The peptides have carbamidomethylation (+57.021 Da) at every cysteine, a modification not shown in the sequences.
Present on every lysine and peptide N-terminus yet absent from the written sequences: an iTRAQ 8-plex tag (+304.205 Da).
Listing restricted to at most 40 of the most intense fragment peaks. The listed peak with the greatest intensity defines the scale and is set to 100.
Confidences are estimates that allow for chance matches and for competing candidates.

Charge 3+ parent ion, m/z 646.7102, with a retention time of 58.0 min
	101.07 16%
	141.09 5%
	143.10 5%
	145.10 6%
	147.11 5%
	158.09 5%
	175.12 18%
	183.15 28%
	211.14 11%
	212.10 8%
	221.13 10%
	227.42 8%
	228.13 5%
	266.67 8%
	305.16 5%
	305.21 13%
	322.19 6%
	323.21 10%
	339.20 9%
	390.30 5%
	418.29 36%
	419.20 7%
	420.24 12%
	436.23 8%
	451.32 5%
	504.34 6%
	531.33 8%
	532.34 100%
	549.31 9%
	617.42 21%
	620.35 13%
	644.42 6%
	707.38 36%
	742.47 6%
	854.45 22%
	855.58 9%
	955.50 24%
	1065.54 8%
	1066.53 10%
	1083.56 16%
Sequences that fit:
1. INLPIQTFSALNFR	high, 99%
Modifications: only the fixed ones
Formula: C83[13C]7H144N23[15N]O23
Calculated mass: 1937.1041 Da
Error: +2.4 ppm
Bonds covered: 12 of 13
Fragment matches: 101.07 -> immonium Q, 158.09 -> y1-NH3, 175.12 -> y1, 183.15 -> internal-LP-CO, 211.14 -> internal-LP, 228.13 -> internal-NL, 305.16 -> y2-NH3, 322.19 -> y2, 339.20 -> internal-PIQ, 390.30 -> a1, 418.29 -> b1, 419.20 -> y3-NH3, 436.23 -> y3, 504.34 -> a2, 532.34 -> b2, 549.31 -> y4, 617.42 -> a3, 620.35 -> y5, 707.38 -> y6, 742.47 -> b4, 854.45 -> y7, 955.50 -> y8, 1065.54 -> y9-H2O, 1066.53 -> y9-NH3, 1083.56 -> y9

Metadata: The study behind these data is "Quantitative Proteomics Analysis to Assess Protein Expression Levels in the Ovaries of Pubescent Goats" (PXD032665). The origin of the sample is Capra hircus. Conditions of this sample: strain: Anhui white goat; material: ovary; itraq mix: prepubertal and pubertal ovaries. Proteins were cut into peptides with trypsin. The instrument used was Q Exactive HF.